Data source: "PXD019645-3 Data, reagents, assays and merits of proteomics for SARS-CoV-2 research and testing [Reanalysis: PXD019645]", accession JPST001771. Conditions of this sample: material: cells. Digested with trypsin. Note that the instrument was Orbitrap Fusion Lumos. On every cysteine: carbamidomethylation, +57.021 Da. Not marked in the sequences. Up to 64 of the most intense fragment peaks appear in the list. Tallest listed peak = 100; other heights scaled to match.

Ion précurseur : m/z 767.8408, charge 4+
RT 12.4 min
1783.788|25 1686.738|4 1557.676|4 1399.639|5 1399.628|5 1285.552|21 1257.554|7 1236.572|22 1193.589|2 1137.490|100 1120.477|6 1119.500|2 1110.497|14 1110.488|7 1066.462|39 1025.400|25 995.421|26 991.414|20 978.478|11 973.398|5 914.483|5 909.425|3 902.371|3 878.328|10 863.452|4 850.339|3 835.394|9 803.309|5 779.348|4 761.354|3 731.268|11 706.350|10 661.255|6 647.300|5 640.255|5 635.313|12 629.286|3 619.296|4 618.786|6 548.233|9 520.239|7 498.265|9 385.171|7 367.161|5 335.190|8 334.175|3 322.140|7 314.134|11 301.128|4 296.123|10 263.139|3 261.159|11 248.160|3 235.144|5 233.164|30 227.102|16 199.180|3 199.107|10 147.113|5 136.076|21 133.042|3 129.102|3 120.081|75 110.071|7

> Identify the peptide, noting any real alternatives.
FLAEYHDDFFPESAYVAACEAHYSTK
Estimated probability: 99%
Also possible: nothing close

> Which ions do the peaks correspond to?
y10 1137.490
imm F 120.081
y9 1066.462
a2 233.164
y8 995.421
y16 1783.788
y11 1236.572
imm Y 136.076
b10 1285.552
b8 991.414
internal-PE 227.102
y5 635.313
internal-PES 314.134
b2 261.159
internal-PES-18 296.123
y6 706.350
internal-PE-28 199.107
y7 835.394
internal-PESAY 548.233
y3 335.190
internal-PESA 385.171
imm H 110.071
internal-SAY 322.140
a10 1257.554
b9-18 1120.477
y11(2+) 618.786
b8-18 973.398
y12 1399.628
internal-PESAYV 647.300
y1 147.113
internal-YV-28 235.144
y15 1686.738
internal-YH 301.128
y14(2+) 779.348
y1-18 129.102
internal-YV 263.139
y2 248.160
internal-AYV 334.175
b6 761.354
imm C(cam) 133.042
y10-18 1119.500

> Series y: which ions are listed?
y1, y2, y3, y5, y6, y7, y8, y9, y10, y11, y12, y14, y15 and y16.

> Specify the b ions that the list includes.
b2, b6, b8 and b10.